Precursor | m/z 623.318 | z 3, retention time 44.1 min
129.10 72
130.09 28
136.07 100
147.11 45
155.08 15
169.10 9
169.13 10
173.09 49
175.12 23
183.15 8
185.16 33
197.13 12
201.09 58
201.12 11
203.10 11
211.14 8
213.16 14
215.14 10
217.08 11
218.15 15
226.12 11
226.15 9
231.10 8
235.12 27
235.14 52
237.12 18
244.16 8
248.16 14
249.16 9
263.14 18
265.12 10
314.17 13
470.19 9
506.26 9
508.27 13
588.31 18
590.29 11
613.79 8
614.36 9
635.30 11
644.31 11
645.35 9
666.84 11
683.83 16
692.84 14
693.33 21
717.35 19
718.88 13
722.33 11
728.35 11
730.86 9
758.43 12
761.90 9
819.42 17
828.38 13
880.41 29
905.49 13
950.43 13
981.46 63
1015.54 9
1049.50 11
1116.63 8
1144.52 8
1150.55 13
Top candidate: AEIVAPHTVEVTDTNGSK - high, 99%
PTMs: none
Bond coverage: 11 of 17
Source protein: Thioredoxin reductase 1, cytoplasmic (TXNRD1, A0A671WLF3)
Protein positions: 132-149
Protein's organism: Sparus aurata
Stretches of unproven order: A1-E2, E10-V11, T12-D13, T14-S17
Peak identities:
* 147.11 = y1
* 506.26 = y5
* 722.33 = y7
* 950.43 = y9
* 1049.50 = y10
* 1150.55 = y11
* 644.31 = y12++
* 692.84 = y13++
* 728.35 = y14++
* 201.09 = b2
* 314.17 = b3
* 129.10 = y1-H2O
* 130.09 = y1-NH3
* 635.30 = y12-H2O++
* 683.83 = y13-H2O++
* 173.09 = a2
* 693.33 = y13++ isotope

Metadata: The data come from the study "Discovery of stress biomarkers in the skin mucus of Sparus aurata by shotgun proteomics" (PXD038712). Organism: Sparus aurata. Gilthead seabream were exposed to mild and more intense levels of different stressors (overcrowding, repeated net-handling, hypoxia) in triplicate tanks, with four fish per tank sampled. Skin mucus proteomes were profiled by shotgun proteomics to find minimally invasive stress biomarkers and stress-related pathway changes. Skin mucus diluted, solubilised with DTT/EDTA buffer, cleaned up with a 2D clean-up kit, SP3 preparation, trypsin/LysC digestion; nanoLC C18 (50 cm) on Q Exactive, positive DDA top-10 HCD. Proteolysis: trypsin. Spectra were acquired on Q Exactive.